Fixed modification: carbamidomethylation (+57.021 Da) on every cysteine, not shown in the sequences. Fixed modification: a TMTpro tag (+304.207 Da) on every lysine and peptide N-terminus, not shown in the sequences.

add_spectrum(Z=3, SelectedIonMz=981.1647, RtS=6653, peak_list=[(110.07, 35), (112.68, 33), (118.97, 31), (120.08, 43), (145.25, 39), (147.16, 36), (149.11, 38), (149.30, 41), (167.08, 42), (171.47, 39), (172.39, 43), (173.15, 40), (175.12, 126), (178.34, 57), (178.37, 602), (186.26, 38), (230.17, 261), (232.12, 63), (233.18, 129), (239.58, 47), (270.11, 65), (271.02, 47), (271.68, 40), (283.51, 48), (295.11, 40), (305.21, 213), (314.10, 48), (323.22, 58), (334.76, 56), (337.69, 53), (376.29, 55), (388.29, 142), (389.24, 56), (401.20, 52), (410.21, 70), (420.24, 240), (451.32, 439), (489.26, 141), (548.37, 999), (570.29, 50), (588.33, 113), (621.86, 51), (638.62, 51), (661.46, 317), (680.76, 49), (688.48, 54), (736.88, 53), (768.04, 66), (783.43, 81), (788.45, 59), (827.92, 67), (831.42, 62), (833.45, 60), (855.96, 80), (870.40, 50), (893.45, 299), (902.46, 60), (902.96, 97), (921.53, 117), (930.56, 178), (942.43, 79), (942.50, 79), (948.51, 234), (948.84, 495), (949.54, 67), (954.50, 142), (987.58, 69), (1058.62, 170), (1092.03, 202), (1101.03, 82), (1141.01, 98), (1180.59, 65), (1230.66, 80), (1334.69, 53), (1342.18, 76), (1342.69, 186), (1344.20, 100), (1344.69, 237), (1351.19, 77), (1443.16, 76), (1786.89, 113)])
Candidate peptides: {"DS(+79.97)VGGEGDREVLLGDAGPGDLPK": "firm, 99%"}
Molecular formula: C110[13C]14H204N29[15N]4O46P
Calculated mass: 2940.4727 Da
Mass error: -0.1 ppm
Matched intensity: 48%
Species: Mus musculus
Measured neutral mass: 2940.472 Da
Fragment matches:
270.11,internal PGD
305.21,intact tag
420.24,b1
451.32,y1
489.26,b2-H3PO4
548.37,y2
588.33,b3-H3PO4
661.46,y3
831.42,b6-H3PO4
893.45,b15-H3PO4^2
930.56,y6
942.43,b15^2
948.51,parent-H3PO4^3
948.84,parent-H3PO4^3+i
987.58,y7
1058.62,y8
1092.03,b20-H3PO4^2
1141.01,b20^2
1230.66,y10

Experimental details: Sample from Mus musculus. Sample conditions: material: pancreas tissue; extract: phosphopeptide enrichment (Fe-NTA). Proteins were cut into peptides with trypsin. The mass spectrometer used was Orbitrap Fusion Lumos, with HCD as the fragmentation method.